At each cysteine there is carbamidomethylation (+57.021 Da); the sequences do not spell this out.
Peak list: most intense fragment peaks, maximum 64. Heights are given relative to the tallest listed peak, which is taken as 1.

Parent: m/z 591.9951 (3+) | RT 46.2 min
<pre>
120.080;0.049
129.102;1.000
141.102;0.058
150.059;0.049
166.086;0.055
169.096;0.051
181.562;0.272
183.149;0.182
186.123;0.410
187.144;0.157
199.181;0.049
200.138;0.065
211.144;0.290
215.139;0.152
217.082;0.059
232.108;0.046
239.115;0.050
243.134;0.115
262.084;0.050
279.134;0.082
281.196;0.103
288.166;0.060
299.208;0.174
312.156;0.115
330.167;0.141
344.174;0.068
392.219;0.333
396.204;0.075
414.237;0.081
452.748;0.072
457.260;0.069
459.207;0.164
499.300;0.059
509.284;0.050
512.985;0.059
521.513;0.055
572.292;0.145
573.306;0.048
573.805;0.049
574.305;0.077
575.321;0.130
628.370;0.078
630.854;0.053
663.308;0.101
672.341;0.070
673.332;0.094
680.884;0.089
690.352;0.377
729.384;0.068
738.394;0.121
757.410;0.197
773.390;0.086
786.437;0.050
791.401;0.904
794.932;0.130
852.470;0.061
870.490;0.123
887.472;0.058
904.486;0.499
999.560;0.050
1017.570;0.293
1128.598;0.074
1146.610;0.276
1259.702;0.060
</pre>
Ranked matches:
#1 GKIDTIEIITDRQSGK (prob. 0.99)
Molecular formula: C75H132N22O27 | Monoisotopic mass: 1772.9632 Da | Precursor error: +0.1 ppm | Cleavages seen: 10 of 15 | Protein match: Heterogeneous nuclear ribonucleoproteins A2/B1 (HNRNPA2B1, P22626) | Position in protein: 136-151 | Observed mass: 1772.963 Da | Cleavage: one end was not made by the enzyme | Residues the ladder does not order: G1-K2, R12-K16
Fragment matches:
* 129.102 = y1-H2O
* 141.102 = b3-H2O 2+
* 169.096 = b2-NH3
* 186.123 = b2
* 187.144 = internal TI-CO
* 215.139 = internal TI
* 217.082 = internal DT
* 243.134 = internal IE
* 281.196 = b3-H2O
* 288.166 = y5 2+
* 299.208 = b3
* 312.156 = internal IDT-H2O
* 330.167 = internal IDT
* 396.204 = y7 2+
* 414.237 = b4
* 452.748 = y8 2+
* 459.207 = internal DTIE
* 509.284 = y9 2+
* 573.805 = y10 2+
* 575.321 = y5
* 628.370 = b6
* 672.341 = y6-H2O
* 673.332 = y6-NH3
* 680.884 = y12 2+
* 690.352 = y6
* 729.384 = y13-H2O 2+
* 738.394 = y13 2+
* 757.410 = b7
* 773.390 = y7-H2O
* 791.401 = y7
* 794.932 = y14 2+
* 852.470 = b8-H2O
* 870.490 = b8
* 887.472 = y8-NH3
* 904.486 = y8
* 999.560 = y9-H2O
* 1017.570 = y9
* 1128.598 = y10-H2O
* 1146.610 = y10
* 1259.702 = y11

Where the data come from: The sample is from Homo sapiens. The enzyme used for digestion was chymotrypsin. Note that the data were acquired on Orbitrap Eclipse with HCD fragmentation.